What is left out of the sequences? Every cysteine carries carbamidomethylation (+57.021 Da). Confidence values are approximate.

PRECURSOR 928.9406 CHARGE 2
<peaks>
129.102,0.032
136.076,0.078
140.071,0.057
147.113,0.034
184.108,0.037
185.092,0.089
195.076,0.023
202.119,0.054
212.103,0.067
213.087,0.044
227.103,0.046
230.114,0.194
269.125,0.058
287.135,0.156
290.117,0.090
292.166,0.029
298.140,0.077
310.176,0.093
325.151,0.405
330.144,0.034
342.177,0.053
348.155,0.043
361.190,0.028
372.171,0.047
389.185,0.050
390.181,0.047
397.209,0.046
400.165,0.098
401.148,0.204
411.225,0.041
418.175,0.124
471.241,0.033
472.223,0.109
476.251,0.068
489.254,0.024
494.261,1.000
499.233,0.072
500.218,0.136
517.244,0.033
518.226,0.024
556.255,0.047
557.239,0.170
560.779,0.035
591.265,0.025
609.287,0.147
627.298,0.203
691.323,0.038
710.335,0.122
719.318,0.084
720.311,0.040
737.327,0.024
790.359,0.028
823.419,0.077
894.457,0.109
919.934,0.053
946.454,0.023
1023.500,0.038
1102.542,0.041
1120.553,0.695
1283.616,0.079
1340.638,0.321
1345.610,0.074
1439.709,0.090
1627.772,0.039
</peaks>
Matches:
1. QTGMVGYPEALTDPSYK (prob. 99%)
Modifications: none
Elemental formula: C82H125N19O28S
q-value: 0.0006
Observed mass: 1855.867 Da
Termini: one end was not made by the enzyme
Order not fixed by the main ion series: Q1-T2
What each peak is: 129.102 (y1-H2O+), 136.076 (imm. Y), 147.113 (y1+), 185.092 (internal-PS), 202.119 (a2+), 212.103 (b2-H2O+), 213.087 (b2-NH3+), 227.103 (internal-PE), 230.114 (b2+), 269.125 (b3-H2O+), 287.135 (b3+), 290.117 (internal-TGM), 292.166 (y2-H2O+), 298.140 (internal-PEA), 310.176 (y2+), 330.144 (internal-PSY-H2O), 348.155 (internal-PSY), 389.185 (internal-TGMV), 390.181 (a4+), 397.209 (y3+), 400.165 (b4-H2O+), 401.148 (b4-NH3+), 411.225 (internal-PEAL), 418.175 (b4+), 476.251 (y4-H2O+), 494.261 (y4+), 499.233 (b5-H2O+), 500.218 (b5-NH3+), 517.244 (b5+), 556.255 (b6-H2O+), 557.239 (b6-NH3+), 560.779 (y10++), 609.287 (y5+), 627.298 (internal-PEALTD), 710.335 (y6+), 719.318 (b7-H2O+), 737.327 (b7+), 823.419 (y7+), 894.457 (y8+), 919.934 (precursor-H2O++), 1023.500 (y9+), 1102.542 (y10-H2O+), 1120.553 (y10+), 1283.616 (y11+), 1340.638 (y12+), 1345.610 (b13-H2O+), 1439.709 (y13+), 1627.772 (y15+)

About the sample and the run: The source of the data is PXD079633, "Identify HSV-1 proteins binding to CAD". Sample organism: Homo sapiens. The study asks which herpes simplex virus 1 proteins bind the host enzyme CAD, which HSV-1 activates to drive pyrimidine synthesis and RelA deamidation. HEK293T cells expressing Flag-tagged CAD were infected with HSV-1, and CAD complexes were pulled down with anti-Flag beads (IgG beads as control) for LC-MS/MS identification of interacting proteins. Sample details: strain: HEK293T; material: cell lysate; genotype: overexpression of Flag-tagged CAD; treatment: HSV-1 infection. Protease used: trypsin. The peptide ions were fragmented by HCD; the mass spectrometer was Q Exactive.